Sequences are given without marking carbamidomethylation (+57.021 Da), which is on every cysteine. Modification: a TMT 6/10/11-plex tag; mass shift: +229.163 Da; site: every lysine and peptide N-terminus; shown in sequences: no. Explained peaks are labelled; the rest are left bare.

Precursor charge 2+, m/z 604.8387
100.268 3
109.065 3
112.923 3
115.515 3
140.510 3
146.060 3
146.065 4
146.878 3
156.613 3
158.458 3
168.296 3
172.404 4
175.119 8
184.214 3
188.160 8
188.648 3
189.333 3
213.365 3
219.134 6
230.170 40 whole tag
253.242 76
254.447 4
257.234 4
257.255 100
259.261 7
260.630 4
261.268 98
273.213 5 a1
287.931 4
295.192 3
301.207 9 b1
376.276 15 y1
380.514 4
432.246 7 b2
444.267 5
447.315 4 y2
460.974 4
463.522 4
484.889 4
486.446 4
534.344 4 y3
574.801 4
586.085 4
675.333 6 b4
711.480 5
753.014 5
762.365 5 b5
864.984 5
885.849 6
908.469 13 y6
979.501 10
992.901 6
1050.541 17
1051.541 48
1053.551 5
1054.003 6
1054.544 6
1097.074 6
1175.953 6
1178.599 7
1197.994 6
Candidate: AMENSAK, probability 90%
Mods: only the fixed ones
Theoretical neutral mass: 1207.6637 Da
Precursor mass error: -0.7 ppm
Bond coverage: 5 of 6
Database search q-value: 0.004
From protein: TRIM56 (MGAL_10B060186, A0A8B6C408)
Location: 345-351
Residues whose order the peaks leave open: E3-N4

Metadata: The biological source of the sample is Mytilus galloprovincialis. Experimental condition: run type: fraction series; material: gills; mixed conditions: control, solvent control (acetone) and TDCPP 10 µg/L at 7 and 28 days; extract: high pH reversed-phase peptide fraction; fraction: fraction 4. Enzyme used for proteolysis: trypsin. Data acquired on LTQ Orbitrap Elite.